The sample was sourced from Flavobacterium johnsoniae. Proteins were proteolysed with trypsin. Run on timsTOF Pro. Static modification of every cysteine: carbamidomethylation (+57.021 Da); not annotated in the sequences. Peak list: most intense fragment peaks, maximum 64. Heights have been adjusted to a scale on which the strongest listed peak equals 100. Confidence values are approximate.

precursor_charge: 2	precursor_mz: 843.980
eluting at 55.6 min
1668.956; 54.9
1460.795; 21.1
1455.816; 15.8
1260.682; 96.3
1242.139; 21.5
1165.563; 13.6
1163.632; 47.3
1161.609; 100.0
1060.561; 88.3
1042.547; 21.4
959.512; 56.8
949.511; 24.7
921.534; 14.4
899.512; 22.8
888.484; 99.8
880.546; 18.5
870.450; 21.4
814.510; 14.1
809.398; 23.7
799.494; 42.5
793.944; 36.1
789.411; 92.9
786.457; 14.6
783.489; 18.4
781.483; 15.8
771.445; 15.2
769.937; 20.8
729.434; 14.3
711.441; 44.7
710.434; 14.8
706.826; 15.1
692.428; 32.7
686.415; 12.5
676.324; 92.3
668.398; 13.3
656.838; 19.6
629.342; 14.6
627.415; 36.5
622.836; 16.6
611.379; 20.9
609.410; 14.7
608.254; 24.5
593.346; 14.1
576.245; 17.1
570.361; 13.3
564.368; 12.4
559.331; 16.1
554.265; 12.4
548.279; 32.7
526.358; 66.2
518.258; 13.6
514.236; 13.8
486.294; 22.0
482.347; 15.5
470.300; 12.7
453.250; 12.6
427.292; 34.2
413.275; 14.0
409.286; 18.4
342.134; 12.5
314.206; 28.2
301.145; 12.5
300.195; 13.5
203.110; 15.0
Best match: ILSLVTTAVIEGLSDR
ID confidence: 0.99
Chemical formula: C74H131N19O25; Share of listed intensity explained: 52%; Cleavages seen: 9 of 15; Protein: Small ribosomal subunit protein uS2 (rpsB, A5FJG9); Residues: 214-229; Species: Flavobacterium johnsoniae; Order taken from the database: E11-R16
Fragment assignments: 314.206 (b3); 409.286 (b4-H2O); 413.275 (int LSLV); 427.292 (b4); 526.358 (b5); 627.415 (b6); 676.324 (y6); 710.434 (b7-H2O); 781.483 (b8-H2O); 789.411 (y7); 799.494 (b8); 880.546 (b9-H2O); 888.484 (y8); 959.512 (y9); 1042.547 (y10-H2O); 1060.561 (y10); 1161.609 (y11); 1260.682 (y12); 1460.795 (y14)